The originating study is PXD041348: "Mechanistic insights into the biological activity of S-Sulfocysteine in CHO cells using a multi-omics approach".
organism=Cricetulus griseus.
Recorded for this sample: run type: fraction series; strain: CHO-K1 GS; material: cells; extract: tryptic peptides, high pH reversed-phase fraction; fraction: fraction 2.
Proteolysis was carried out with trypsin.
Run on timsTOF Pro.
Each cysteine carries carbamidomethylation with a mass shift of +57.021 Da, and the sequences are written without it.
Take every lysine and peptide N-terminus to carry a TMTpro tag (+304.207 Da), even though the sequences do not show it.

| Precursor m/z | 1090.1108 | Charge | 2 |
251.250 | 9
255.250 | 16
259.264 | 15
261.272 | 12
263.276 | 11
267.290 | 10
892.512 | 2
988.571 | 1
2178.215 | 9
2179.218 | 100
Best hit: GAGTGGLGLAVEGPSEAK (toss-up, 60%)
Precursor neutral mass: 2178.207 Da
Fragment matches: 892.512 (y6), 988.571 (b9), 2179.218 (precursor)